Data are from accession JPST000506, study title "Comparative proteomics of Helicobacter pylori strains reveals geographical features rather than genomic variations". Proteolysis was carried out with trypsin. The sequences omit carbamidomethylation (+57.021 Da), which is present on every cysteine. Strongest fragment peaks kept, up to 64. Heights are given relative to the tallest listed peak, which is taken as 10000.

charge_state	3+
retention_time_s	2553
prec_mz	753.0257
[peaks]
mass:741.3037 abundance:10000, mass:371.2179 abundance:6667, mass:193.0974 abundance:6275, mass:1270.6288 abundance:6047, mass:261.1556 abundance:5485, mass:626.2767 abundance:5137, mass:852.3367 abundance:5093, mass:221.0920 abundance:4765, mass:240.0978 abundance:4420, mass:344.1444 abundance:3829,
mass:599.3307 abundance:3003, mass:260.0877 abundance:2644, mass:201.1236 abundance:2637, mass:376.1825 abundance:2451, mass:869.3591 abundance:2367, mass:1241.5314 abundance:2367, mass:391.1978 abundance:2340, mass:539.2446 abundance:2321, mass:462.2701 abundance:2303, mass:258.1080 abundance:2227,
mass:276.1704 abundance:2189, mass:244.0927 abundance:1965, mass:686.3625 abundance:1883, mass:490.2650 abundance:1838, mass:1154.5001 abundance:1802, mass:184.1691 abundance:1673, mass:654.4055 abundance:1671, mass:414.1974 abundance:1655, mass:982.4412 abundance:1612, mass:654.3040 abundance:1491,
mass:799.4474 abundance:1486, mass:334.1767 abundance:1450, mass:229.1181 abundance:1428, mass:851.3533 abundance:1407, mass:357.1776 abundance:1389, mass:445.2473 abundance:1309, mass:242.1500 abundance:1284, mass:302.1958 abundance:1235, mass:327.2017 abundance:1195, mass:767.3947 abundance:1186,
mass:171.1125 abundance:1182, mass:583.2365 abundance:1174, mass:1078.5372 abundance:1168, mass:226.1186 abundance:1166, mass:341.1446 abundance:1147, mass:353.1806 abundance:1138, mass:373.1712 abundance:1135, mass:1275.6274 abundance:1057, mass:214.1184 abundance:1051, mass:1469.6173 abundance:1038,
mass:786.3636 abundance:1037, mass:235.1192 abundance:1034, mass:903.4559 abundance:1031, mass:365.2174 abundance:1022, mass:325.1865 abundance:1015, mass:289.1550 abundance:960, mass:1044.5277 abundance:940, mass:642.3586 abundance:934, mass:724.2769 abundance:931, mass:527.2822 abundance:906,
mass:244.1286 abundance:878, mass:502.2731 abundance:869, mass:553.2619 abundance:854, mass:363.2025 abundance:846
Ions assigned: 741.3037 = y6, 193.0974 = a2, 261.1556 = y2, 626.2767 = y5, 852.3367 = y7-NH3, 221.0920 = b2, 260.0877 = internal SGD, 201.1236 = internal LS, 376.1825 = y3, 869.3591 = y7, 1241.5314 = y11, 391.1978 = b4, 539.2446 = y4, 462.2701 = a5, 244.0927 = internal QD, 490.2650 = b5, 1154.5001 = y10, 414.1974 = internal GLQD, 982.4412 = y8, 334.1767 = b3, 229.1181 = internal DL, 851.3533 = y7-H2O, 357.1776 = internal LQD, 242.1500 = internal LQ, 327.2017 = internal LGVG, 171.1125 = internal LG, 373.1712 = internal DLSG, 1275.6274 = b13, 214.1184 = internal GVG, 903.4559 = b9, 642.3586 = b7-H2O, 724.2769 = y6-NH3, 244.1286 = y2-NH3, 363.2025 = a4
Peptide candidates:
#1 GYLGVGLQDLSGDLQN[Deamidated]SYDNK | firm
Modified residues: deamidation on N16 | Chemical formula: C97H149N25O37 | Explained intensity: 60% | Stretches of unproven order: G1-Y2, G6-D9, G12-D13, N20-K21